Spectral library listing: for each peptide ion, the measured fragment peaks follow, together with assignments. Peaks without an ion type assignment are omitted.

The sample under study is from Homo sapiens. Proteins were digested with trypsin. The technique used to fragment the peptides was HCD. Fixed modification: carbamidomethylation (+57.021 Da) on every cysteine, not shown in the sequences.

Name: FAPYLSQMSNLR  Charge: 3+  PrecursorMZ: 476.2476
120.082 999 F immonium
136.077 187 Y immonium
175.120 221 y1
191.119 334 a2
216.100 79 SQ internal
219.114 158 b2
233.130 487 PY-CO internal
261.125 494 PY internal
288.205 151 y2
316.167 82 b3
365.690 112 y6-H2O++
374.211 216 PYL internal
402.250 134 y3
451.235 126 a4
479.231 148 b4
489.282 941 y4
589.304 87 PYLSQ internal
592.316 99 b5
620.324 782 y5
631.321 261 y11-H2O++
731.358 202 y6-NH3
748.382 192 y6
818.392 94 y7-NH3
835.415 267 y7
948.498 222 y8
Conf.: 99%

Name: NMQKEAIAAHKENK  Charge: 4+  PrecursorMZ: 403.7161
110.072 187 H immonium
129.103 506 y1-H2O
130.087 64 y1-NH3
147.114 138 y1
157.135 153 AI-CO internal
185.130 66 AI internal
218.098 130 a2
261.157 193 y2
319.176 70 y5-H2O++
319.671 64 y5-NH3++
328.183 251 y5++
363.702 252 y6++
372.189 69 y3-H2O
390.206 73 y3
390.712 128 y7-NH3++
399.220 999 y7++
413.570 113 y11+++
455.763 263 y8++
491.281 203 y9++
518.301 296 y4
546.800 68 y10-H2O++
555.802 75 y10++
619.846 151 y11++
655.354 203 y5
726.396 155 y6
797.431 159 y7
Conf.: 99%

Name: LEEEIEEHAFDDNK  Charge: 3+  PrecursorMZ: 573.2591
110.072 123 H immonium
129.103 330 y1-H2O
130.087 84 y1-NH3
147.113 131 y1
215.140 999 a2
231.098 155 EE-CO internal
241.083 215 EE-H2O internal
243.134 460 b2
244.131 119 y2-NH3
259.093 335 EE internal
261.157 470 y2
354.166 79 b3-H2O
370.125 82 EEE-H2O internal
372.177 99 b3
376.184 165 y3
388.136 88 EEE internal
491.211 104 y4
552.735 78 y9++
609.276 129 y10++
638.281 206 y5
673.798 70 y11++
709.317 244 y6
729.311 154 b12++
738.320 156 y12++
793.839 73 y13-H2O++
794.337 85 y13-H2O++ 13C
802.840 82 y13++
803.340 100 y13++ 13C
846.378 197 y7
958.397 73 y8-NH3
975.422 121 y8
1086.448 70 y9-H2O
1104.461 157 y9
Conf.: 99%

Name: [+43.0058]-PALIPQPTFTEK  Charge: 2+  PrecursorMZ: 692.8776
102.055 39 E immonium
113.071 84 a1
120.081 268 F immonium
129.102 128 y1-H2O
130.086 79 y1-NH3
141.066 239 b1
147.113 142 y1
184.108 135 a2
198.123 39 PQ-CO internal
212.103 999 b2
226.119 107 PQ internal
297.192 150 a3
325.187 362 b3
377.202 37 y3
524.270 34 y4
576.268 39 PTFTE internal
704.361 52 y6-H2O
722.372 299 y6
833.403 52 y7-NH3
947.484 209 y8
Conf.: 99%